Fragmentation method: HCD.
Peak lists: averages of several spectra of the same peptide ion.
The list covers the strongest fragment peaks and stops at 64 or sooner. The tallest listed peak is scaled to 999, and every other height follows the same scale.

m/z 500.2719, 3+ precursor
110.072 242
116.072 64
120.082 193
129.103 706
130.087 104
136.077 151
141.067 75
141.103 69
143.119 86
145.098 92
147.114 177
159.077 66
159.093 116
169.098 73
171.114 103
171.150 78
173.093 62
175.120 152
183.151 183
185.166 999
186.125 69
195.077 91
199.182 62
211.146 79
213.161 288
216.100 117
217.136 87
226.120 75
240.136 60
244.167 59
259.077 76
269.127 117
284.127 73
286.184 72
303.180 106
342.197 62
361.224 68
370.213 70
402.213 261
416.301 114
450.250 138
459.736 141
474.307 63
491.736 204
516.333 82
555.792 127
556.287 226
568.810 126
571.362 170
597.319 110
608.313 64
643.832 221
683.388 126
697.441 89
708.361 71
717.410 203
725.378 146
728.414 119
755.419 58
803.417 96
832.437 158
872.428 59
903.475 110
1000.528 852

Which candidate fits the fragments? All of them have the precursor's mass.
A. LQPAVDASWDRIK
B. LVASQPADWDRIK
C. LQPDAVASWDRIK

B, that is, LVASQPADWDRIK. In terms of matched b and y ions, the counts are 3 for A, 9 for B and 3 for C.

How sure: almost certain
Annotated peaks: y1-H2O at 129.103, y1-NH3 at 130.087, y1 at 147.114, immonium W at 159.093, a2 at 185.166, b2 at 213.161, int. PAD at 284.127, y3 at 416.301, y9-H2O 2+ at 555.792, y9-NH3 2+ at 556.287, y10 2+ at 608.313, y11 2+ at 643.832, y5 at 717.410, y6 at 832.437, y7 at 903.475, y8 at 1000.528